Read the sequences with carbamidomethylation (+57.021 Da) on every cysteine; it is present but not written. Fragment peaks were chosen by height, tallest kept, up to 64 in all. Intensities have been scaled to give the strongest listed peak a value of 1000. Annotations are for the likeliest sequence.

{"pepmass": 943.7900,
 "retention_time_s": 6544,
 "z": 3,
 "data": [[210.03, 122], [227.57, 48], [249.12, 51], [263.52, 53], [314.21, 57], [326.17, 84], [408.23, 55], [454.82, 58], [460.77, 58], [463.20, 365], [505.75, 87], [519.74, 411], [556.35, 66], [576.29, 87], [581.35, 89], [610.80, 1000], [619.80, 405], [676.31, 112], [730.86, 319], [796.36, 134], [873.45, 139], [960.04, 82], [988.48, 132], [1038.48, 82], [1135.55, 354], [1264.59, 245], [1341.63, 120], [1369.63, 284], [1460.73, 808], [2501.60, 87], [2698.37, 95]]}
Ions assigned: 581.35 y5, 873.45 y7, 988.48 y8, 1135.55 y9, 1264.59 y10, 1460.73 y12, 730.86 y12²⁺, 796.36 b6, 463.20 b7²⁺, 1038.48 b8, 519.74 b8²⁺, 576.29 b9²⁺, 619.80 b10²⁺, 1369.63 b11, 610.80 b10-H2O²⁺, 676.31 b11-H2O²⁺, 1341.63 a11, 314.21 internal-LLS, 326.17 internal-PVE
Sequence: MNREHQELLSMPVEFDYEHGLVR
Confidence: high
PTMs: none
Formula: C123H189N35O38S2
Calculated monoisotopic mass: 2828.3374 Da
Precursor mass error: +3.8 ppm
Explained intensity: 86%
Backbone bonds with an ion: 11 of 22
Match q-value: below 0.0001
Organism: Caenorhabditis elegans
Precursor neutral mass: 2828.348 Da
Order not fixed by the main ion series: M1-Q6, P12-V13, Y17-E18, H19-R23

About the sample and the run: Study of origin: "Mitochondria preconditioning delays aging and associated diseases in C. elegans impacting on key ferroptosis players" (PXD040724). Organism(s): Caenorhabditis elegans. Conditions of this sample: material: whole worms; extract: tryptic digest of worm lysate. The digesting enzyme was trypsin. Instrument = Q Exactive.